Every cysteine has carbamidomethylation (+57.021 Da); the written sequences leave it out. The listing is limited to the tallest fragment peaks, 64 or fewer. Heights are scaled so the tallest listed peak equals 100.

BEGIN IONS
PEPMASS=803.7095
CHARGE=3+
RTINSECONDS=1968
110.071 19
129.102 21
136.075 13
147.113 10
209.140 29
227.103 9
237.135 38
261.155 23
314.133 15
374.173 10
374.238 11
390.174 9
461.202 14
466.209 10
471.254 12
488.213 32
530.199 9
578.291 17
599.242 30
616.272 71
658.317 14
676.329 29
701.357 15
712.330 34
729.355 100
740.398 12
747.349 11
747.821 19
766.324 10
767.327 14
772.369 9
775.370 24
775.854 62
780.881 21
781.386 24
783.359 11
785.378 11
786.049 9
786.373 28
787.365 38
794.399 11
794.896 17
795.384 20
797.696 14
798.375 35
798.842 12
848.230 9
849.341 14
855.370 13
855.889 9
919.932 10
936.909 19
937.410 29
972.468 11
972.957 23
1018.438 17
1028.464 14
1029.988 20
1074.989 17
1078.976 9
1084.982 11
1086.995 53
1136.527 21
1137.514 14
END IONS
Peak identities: y1 +K 147.113, y2 +N 261.155, y3 +L 374.238, y12 2+ 780.881, y16 2+ 972.468, y18 2+ +DN 1086.995, y19 2+ +V 1136.527, b2 +HV 237.135, b4 +DN 466.209, b8 849.341, b14 2+ 798.842, b15 2+ +I 855.370, b16 2+ +Y 936.909, b17 2+ +Y 1018.438, b18 2+ +L 1074.989, y1-H2O 129.102, y12-NH3 2+ 772.369, a2 209.140, precursor-H2O 3+ 797.696, imm. H 110.071, imm. Y 136.075, y12 2+ M+1 781.386, b16 2+ M+1 937.410
Call: HVDNPNGDGRCITCIYYLNK
Confidence: 99%
Lower-ranked matches: nothing close
Formula: C102H157N31O33S2; Theoretical neutral mass: 2408.1001 Da; Bond coverage: 10 of 19; Observed mass: 2408.107 Da

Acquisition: Conditions of this sample: run type: standard. Acquired with HCD fragmentation. No biological sample was used; the peptides were synthesised.